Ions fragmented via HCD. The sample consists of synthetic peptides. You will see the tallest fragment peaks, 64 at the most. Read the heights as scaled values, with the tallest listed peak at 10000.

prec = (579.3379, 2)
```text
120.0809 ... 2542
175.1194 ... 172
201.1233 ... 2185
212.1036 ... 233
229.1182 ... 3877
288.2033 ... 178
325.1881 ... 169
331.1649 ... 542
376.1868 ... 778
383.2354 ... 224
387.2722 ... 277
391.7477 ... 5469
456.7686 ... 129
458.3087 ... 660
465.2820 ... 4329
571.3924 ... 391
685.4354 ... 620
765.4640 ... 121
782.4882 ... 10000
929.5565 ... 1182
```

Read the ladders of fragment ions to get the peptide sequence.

Precursor: m/z 579.3379; charge: 2+; neutral mass: 1156.661 Da.

Stepping through the y ions from the C-terminus, beginning from water plus a proton (19.018):
y1 175.1194: +156.1016 = R
y2 288.2033: +113.0839 = L/I
y3 387.2722: +99.0689 = V
y4 458.3087: +71.0365 = A
y5 571.3924: +113.0837 = L/I
y6 685.4354: +114.0430 = N
y7 782.4882: +97.0528 = P
y8 929.5565: +147.0683 = F
MH+ - last y ion: 228.11 = possibly D + L/I, or E + V, or M + P (order not shown)

b series from the N-terminal end, starting value H+ (1.007):
b2 229.1182: +228.1109 = possibly D + L/I, or E + V, or M + P (order not shown)
b3 376.1868: +147.0686 = F

Combined: [228.1109 Da]FPNLAVLR. These steps give only the mass of each gap. Any L could be I.

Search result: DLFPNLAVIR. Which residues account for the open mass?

- DL: calculated 228.111, observed 228.1109
Calculated mass 1156.660 Da; observed 1156.661 Da.

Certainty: 99%
Ions assigned:
imm. F 120.0809
y1 175.1194
a2 201.1233
int(PN) 212.1036
b2 229.1182
y2 288.2033
int(PNL) 325.1881
b3 376.1868
y7-NH3++ 383.2354
y3 387.2722
y7++ 391.7477
y8-NH3++ 456.7686
y4 458.3087
y8++ 465.2820
y5 571.3924
y6 685.4354
y7-NH3 765.4640
y7 782.4882
y8 929.5565